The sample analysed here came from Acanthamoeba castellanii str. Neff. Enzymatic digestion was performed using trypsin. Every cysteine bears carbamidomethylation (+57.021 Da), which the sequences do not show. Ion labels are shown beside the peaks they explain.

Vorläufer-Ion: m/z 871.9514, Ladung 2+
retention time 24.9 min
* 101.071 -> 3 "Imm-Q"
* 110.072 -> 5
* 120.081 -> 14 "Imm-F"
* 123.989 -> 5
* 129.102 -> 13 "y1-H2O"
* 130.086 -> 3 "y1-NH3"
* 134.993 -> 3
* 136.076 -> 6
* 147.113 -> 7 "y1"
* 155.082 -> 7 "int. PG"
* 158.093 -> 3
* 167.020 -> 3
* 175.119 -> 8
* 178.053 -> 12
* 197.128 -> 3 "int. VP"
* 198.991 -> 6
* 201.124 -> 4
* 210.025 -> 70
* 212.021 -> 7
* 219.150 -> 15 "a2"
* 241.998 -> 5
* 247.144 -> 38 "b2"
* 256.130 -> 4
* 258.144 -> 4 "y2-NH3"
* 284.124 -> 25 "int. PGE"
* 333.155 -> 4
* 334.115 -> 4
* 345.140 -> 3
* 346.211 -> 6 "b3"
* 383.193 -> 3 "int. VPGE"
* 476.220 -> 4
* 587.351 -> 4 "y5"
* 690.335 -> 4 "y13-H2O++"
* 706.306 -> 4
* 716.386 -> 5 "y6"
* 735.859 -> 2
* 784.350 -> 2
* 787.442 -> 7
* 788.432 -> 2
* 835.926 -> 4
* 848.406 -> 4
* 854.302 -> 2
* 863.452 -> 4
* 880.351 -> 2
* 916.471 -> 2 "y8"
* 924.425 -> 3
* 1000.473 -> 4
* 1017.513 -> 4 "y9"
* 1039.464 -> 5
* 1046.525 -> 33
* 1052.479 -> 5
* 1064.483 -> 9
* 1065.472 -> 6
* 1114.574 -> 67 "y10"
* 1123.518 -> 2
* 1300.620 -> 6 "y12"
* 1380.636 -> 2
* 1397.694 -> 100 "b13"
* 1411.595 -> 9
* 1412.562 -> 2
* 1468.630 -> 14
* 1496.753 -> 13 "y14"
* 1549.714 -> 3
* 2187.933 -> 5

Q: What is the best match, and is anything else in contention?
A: VFVPGEPTEAELQAQK
Conf.: high